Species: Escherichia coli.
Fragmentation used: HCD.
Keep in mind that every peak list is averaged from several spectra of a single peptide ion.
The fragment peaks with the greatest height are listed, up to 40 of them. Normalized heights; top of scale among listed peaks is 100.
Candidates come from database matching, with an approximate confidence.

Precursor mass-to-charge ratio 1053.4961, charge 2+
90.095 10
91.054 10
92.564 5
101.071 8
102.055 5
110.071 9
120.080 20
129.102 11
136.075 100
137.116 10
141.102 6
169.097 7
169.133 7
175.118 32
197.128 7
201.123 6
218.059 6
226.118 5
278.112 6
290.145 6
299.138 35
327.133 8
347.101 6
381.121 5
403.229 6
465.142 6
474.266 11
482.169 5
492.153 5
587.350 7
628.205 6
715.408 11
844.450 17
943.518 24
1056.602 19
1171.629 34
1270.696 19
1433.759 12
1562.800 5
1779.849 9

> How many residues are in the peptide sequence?
A total of 18 residues.

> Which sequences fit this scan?
YYGGCEYVDIVEQLAIDR
Conf.: 99%

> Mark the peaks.
175.118 y1, 290.145 y2, 403.229 y3, 474.266 y4, 587.350 y5, 715.408 y6, 844.450 y7, 943.518 y8, 1056.602 y9, 1171.629 y10, 1270.696 y11, 1433.759 y12, 1562.800 y13, 1779.849 y16, 327.133 b2, 299.138 a2, 218.059 internal-GGC, 278.112 internal-YGG, 347.101 internal-GGCE, 381.121 internal-YGGC, 101.071 Q immonium, 102.055 E immonium, 136.075 Y immonium

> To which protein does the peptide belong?
Serine hydroxymethyltransferase (glyA, P0A825), residues 64 to 81.

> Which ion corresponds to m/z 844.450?
What appears at m/z 844.450 is y7, namely the last 7 residues (EQLAIDR), charge 1+.

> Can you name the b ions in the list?
b2.

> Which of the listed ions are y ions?
y1, y2, y3, y4, y5, y6, y7, y8, y9, y10, y11, y12, y13 and y16.